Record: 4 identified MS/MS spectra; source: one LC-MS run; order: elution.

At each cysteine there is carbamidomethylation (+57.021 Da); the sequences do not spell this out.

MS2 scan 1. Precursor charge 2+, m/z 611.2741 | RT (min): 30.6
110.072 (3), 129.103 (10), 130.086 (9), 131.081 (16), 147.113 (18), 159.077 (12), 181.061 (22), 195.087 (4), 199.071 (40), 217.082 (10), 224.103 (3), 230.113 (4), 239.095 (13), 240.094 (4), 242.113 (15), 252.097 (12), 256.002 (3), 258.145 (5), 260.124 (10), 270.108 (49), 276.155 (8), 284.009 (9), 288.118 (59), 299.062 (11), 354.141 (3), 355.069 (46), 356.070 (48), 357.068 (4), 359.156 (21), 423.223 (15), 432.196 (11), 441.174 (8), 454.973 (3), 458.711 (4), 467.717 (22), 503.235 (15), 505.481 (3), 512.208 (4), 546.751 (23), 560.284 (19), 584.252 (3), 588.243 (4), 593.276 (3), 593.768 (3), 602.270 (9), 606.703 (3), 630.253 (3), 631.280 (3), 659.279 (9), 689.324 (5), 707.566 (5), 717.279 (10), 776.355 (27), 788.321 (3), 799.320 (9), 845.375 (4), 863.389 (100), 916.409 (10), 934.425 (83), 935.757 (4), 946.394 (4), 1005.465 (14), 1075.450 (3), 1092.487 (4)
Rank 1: (ac)-SSAASSEHFEK, probability 99%
Peak identities: imm H 110.07 | y1-H2O 129.10 | y1-NH3 130.09 | internal SA-CO 131.08 | y1 147.11 | internal SA 159.08 | b2-H2O 199.07 | b2 217.08 | internal SAA 230.11 | y2-H2O 258.15 | a3 260.12 | b3-H2O 270.11 | y2 276.16 | b3 288.12 | internal SEH 354.14 | b4 359.16 | y3 423.22 | y7^2 432.20 | internal SSEH 441.17 | y8-H2O^2 458.71 | y8^2 467.72 | y9^2 503.24 | y10^2 546.75 | y4 560.28 | parent-H2O^2 602.27 | y5 689.32 | y6 776.36 | b8 799.32 | y7-H2O 845.38 | y7 863.39 | y8-H2O 916.41 | y8 934.43 | b9 946.39 | y9 1005.47 | y10 1092.49

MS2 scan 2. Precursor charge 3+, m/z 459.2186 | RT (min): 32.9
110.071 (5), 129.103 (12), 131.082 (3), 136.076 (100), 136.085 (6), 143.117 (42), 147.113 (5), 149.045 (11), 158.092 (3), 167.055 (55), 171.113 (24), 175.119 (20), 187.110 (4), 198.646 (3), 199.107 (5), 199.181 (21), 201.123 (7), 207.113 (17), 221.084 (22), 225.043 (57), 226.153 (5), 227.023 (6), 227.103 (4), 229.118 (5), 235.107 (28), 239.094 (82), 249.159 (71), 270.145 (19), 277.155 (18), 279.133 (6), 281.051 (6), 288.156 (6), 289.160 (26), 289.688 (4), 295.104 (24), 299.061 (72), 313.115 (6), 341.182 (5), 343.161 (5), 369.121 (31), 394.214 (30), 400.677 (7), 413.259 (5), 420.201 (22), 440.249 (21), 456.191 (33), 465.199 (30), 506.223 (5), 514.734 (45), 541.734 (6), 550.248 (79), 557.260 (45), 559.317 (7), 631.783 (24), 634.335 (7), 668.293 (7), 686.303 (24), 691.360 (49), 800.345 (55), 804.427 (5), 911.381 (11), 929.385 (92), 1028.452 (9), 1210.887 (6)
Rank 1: IYAVENEHMNR, probability 99%
Peak identities: imm H 110.07 | imm Y 136.08 | internal AV-CO 143.12 | y1-NH3 158.09 | internal AV 171.11 | y1 175.12 | internal VE-CO 201.12 | internal YA-CO 207.11 | internal VE 229.12 | internal YA 235.11 | a2 249.16 | b2 277.16 | y4^2 279.13 | y2 289.16 | internal VEN 343.16 | y6^2 400.68 | y3 420.20 | y7-H2O^2 456.19 | y7^2 465.20 | y8-NH3^2 506.22 | y8^2 514.73 | y9-NH3^2 541.73 | y9^2 550.25 | y4 557.26 | y10^2 631.78 | y5-H2O 668.29 | y5 686.30 | y6 800.35 | y7-H2O 911.38 | y7 929.39 | y8 1028.45

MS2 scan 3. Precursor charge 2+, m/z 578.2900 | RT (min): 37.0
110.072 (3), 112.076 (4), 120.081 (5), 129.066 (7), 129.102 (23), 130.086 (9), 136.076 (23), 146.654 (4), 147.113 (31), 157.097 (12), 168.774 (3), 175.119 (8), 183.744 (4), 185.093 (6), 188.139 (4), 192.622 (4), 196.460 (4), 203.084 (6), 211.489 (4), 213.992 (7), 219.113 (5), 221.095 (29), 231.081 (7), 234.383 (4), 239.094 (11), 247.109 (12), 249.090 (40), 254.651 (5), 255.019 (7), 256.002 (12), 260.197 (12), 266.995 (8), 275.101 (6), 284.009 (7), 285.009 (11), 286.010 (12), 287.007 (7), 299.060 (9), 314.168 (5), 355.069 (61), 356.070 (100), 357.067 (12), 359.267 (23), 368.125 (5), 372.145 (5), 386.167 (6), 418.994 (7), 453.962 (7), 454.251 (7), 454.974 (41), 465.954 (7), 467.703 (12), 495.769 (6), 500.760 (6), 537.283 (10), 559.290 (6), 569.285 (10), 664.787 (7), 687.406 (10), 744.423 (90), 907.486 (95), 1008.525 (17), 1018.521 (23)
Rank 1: M(ox)TYGNDVVLK, probability 99%
Peak identities: y1-H2O 129.10 | y1-NH3 130.09 | imm Y 136.08 | y1 147.11 | b2-CH4SO 185.09 | a2 221.10 | b2-H2O 231.08 | b2 249.09 | y2 260.20 | internal DVV 314.17 | y3 359.27 | internal GNDV 386.17 | y8^2 454.25 | y9-H2O^2 495.77 | parent-H2O^2 569.29 | y6 687.41 | y7 744.42 | y8 907.49 | y9 1008.53

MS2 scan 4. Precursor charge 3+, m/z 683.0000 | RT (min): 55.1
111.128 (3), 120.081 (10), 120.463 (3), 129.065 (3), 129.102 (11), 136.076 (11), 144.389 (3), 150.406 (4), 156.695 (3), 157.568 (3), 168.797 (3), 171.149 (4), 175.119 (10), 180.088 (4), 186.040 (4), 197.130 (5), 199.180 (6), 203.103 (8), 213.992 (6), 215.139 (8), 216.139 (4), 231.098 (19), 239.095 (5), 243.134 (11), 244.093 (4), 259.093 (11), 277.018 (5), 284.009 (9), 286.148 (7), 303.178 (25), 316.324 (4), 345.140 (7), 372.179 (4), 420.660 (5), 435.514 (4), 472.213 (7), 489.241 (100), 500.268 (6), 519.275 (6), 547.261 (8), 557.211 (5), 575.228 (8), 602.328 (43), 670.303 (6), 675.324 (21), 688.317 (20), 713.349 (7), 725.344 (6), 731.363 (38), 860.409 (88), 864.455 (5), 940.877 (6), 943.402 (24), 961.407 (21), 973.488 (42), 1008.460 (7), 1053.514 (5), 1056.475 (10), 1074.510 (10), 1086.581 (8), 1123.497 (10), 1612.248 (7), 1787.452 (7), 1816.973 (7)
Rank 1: TETDQIGSEIIEELGEQR, probability 99%
Peak identities: y1 175.12 | a2 203.10 | internal EI-CO 215.14 | b2 231.10 | internal EI 243.13 | internal DQ 244.09 | internal EE 259.09 | y2-NH3 286.15 | y2 303.18 | internal TDQ 345.14 | internal IEE 372.18 | y4-NH3 472.21 | y4 489.24 | b5-H2O 557.21 | b5 575.23 | y5 602.33 | b6-H2O 670.30 | b6 688.32 | y6-H2O 713.35 | y6 731.36 | y7 860.41 | b9-H2O 943.40 | b9 961.41 | y8 973.49 | b10-H2O 1056.48 | b10 1074.51 | y9 1086.58

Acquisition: organism=Homo sapiens. MS2 fragmentation method: HCD.